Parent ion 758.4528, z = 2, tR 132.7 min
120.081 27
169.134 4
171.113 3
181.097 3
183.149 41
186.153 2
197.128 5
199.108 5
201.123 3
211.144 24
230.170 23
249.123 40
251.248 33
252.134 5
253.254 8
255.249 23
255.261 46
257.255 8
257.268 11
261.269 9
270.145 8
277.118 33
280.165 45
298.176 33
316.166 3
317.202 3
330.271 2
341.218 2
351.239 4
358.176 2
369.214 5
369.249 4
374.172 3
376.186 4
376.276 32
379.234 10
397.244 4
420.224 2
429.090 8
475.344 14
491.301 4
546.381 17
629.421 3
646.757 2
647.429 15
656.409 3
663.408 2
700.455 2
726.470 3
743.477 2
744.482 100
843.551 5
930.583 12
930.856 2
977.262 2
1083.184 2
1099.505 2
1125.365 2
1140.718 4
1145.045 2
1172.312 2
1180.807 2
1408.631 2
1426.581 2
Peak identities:
- Imm-F, 120.081
- VP-CO internal, 169.134
- AV internal, 171.113
- PT-H2O internal, 181.097
- PI-CO internal, 183.149
- VP internal, 197.128
- PT internal, 199.108
- IS internal, 201.123
- PI internal, 211.144
- intact tag, 230.170
- a2, 249.123
- PTA-H2O internal, 252.134
- PTA internal, 270.145
- b2, 277.118
- PIS-H2O internal, 280.165
- PIS internal, 298.176
- b3-H2O, 358.176
- VPTA internal, 369.214
- b3, 376.186
- y1, 376.276
- VPIS internal, 397.244
- y2, 475.344
- y3, 546.381
- y4-H2O, 629.421
- y4, 647.429
- y5-H2O, 726.470
- y5, 744.482
- y6, 843.551
- y7, 930.583
- y9, 1140.718
Best candidate: FEVPISVPTAVK(+229.16)
Estimated probability: 99%
PTMs: a TMT 6/10/11-plex tag on K12
Molecular formula: C69[13C]4H119N14[15N]O19
Mass error: -0.0 ppm
Explained intensity: 71%
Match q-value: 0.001
Protein's organism: Cyprinodon variegatus
Neutral mass: 1514.891 Da
Stretches of unproven order: F1-E2, P4-I5

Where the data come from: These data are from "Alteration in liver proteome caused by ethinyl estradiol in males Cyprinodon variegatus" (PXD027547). Material from Cyprinodon variegatus was analysed. Recorded for this sample: run type: fraction series; material: liver; sex: male; TMT mix: 5 ethinyl estradiol 100 ng/L pools and 5 solvent control (DMSO) pools; time: 7 days exposure. Proteins were subjected to digestion with trypsin. Instrument used: LTQ Orbitrap Elite.